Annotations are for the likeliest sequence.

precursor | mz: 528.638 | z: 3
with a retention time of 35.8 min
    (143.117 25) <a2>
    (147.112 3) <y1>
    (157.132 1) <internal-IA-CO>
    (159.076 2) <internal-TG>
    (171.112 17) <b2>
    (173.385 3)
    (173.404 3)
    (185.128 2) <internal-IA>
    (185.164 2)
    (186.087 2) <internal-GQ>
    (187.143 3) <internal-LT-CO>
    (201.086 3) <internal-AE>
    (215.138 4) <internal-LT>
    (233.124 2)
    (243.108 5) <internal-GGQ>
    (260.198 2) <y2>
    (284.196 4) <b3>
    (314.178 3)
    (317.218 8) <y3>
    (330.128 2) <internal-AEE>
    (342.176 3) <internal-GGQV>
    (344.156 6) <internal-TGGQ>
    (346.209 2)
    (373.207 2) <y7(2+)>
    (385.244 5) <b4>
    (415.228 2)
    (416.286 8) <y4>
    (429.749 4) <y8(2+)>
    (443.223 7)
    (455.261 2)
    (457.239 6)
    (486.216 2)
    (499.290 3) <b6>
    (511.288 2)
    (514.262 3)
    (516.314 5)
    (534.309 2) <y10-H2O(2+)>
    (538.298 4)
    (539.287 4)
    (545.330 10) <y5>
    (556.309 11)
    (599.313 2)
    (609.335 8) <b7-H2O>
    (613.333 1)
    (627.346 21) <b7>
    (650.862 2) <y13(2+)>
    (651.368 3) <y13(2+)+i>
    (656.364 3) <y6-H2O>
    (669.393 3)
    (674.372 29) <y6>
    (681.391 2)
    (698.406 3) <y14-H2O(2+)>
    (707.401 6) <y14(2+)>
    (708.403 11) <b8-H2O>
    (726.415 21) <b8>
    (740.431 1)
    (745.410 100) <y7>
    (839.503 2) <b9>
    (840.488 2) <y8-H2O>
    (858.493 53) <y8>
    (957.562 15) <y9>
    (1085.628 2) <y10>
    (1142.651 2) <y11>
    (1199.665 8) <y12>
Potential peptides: {"AVLTGGQVIAEEVGLK": "near certain, 99%"}
PTMs: none
Elemental formula: C70H122N18O23
Theoretical neutral mass: 1582.8930 Da
Explained intensity: 86%
Cleavages seen: 14 of 15
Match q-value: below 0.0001
From protein: Chaperonin GroEL (groEL2, A0A0D8FX83)
Organism: Ferrimicrobium acidiphilum
Neutral mass: 1582.892 Da
Peptide ends: one end was not made by the enzyme
Order taken from the database: A1-V2

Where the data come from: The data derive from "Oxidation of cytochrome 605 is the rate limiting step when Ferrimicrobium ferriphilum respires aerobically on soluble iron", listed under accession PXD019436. In terms of species, the sample is from Ferrimicrobium acidiphilum DSM 19497. Protease for the digest: trypsin. Spectra from Orbitrap Fusion, fragmentation method HCD.